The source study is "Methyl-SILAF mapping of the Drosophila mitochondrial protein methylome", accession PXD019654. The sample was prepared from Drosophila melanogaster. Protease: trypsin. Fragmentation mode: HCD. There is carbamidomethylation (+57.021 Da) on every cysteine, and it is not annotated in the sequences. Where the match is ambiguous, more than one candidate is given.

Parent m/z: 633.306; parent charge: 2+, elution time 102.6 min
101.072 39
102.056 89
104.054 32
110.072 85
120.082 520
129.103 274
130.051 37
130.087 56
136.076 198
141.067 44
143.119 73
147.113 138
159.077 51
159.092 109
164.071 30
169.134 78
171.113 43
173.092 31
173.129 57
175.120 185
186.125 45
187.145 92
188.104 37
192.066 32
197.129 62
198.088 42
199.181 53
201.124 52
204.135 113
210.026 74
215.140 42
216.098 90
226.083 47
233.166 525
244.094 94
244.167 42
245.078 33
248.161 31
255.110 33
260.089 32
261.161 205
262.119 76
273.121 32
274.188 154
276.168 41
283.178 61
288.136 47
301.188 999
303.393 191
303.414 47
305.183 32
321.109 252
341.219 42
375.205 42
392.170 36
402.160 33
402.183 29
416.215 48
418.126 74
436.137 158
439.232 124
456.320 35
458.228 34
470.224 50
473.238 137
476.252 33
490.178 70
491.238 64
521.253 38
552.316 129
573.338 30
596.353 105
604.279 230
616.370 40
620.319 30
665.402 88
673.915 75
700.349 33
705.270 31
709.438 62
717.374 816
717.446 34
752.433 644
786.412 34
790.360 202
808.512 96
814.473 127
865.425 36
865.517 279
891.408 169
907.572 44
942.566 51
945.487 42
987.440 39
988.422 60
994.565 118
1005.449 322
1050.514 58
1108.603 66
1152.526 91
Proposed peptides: {"IFNTWMGDPGK": "near certain"}
Calculated mass: 1264.5910 Da
Cleavages seen: 10 of 10
Order not fixed by the main ion series: none
Explained peaks:
301.188  y3
233.166  a2
120.082  Imm-F
1005.449  y9
129.103  y1-H2O
604.279  y6
261.161  b2
790.360  y7
891.408  y8
147.113  y1
473.238  y5
204.135  y2
159.092  Imm-W
1152.526  y10
490.178  int. WMGD
283.178  y3-H2O
988.422  y9-NH3
130.087  y1-NH3
416.215  y4
186.125  y2-H2O
375.205  b3
987.440  y9-H2O
476.252  b4
104.054  Imm-M